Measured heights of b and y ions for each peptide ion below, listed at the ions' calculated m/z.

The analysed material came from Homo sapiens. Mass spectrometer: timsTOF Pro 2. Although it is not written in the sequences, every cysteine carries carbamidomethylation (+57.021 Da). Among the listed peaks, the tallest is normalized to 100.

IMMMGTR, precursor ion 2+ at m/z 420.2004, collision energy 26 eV
(245.132 14) b2
(333.188 14) y3
(376.172 5) b3
(464.229 11) y4
(595.269 100) y5
(726.310 41) y6

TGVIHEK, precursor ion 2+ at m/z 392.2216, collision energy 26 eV
(258.145 45) b3
(276.155 6) y2
(413.214 69) y3
(508.288 8) b5
(526.298 90) y4
(625.367 71) y5
(637.330 6) b6
(682.388 100) y6

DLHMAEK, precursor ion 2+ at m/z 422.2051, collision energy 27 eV
(276.155 21) y2
(347.193 57) y3
(366.177 100) b3
(478.233 49) y4
(497.218 22) b4
(568.255 81) b5
(615.292 93) y5
(697.297 20) b6

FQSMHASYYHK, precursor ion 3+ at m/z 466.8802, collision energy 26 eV
(276.134 12) b2
(284.172 20) y2
(316.136 21) b5 2+
(351.655 25) b6 2+
(363.166 23) b3
(447.235 27) y3
(453.217 100) y7 2+
(518.737 32) y8 2+
(562.253 31) y9 2+
(610.298 24) y4
(626.282 27) y10 2+
(631.266 25) b5
(697.330 38) y5
(768.367 14) y6
(789.335 5) b7
(905.426 18) y7

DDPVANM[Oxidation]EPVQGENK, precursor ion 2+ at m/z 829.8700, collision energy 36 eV
(498.219 22) b5
(575.278 100) y5
(612.262 64) b6
(771.400 20) y7
(888.340 44) b8
(1232.558 92) y11

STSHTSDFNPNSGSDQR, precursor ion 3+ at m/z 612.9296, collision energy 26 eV
(303.178 36) y2
(413.178 36) b4
(418.204 16) y3
(430.696 100) y8 2+
(432.180 20) b8 2+
(487.718 46) y9 2+
(489.202 32) b9 2+
(505.237 33) y4
(514.226 45) b5
(537.728 36) b10 2+
(562.258 37) y5
(594.749 54) b11 2+
(601.258 59) b6
(638.265 28) b12 2+
(649.290 58) y6
(716.285 52) b7
(763.333 16) y7
(824.851 15) y15 2+
(831.835 9) b16 2+
(860.386 59) y8
(863.353 37) b8
(977.396 37) b9

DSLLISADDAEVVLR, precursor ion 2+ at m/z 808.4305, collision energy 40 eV
(288.203 16) y2
(316.150 64) b3
(387.271 17) y3
(429.234 100) b4
(486.340 18) y4
(542.318 24) b5
(615.382 4) y5
(629.350 8) b6
(686.420 19) y6
(700.388 8) b7
(801.446 17) y7
(916.473 15) y8
(987.511 15) y9
(1001.479 12) b10
(1074.543 29) y10
(1187.627 7) y11

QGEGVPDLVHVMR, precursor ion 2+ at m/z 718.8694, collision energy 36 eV
(315.130 51) b3
(372.151 100) b4
(405.228 54) y3
(471.220 34) b5
(542.287 34) y4
(641.355 74) y5
(754.439 43) y6
(869.466 36) y7
(895.452 16) b9
(966.519 54) y8
(1065.587 67) y9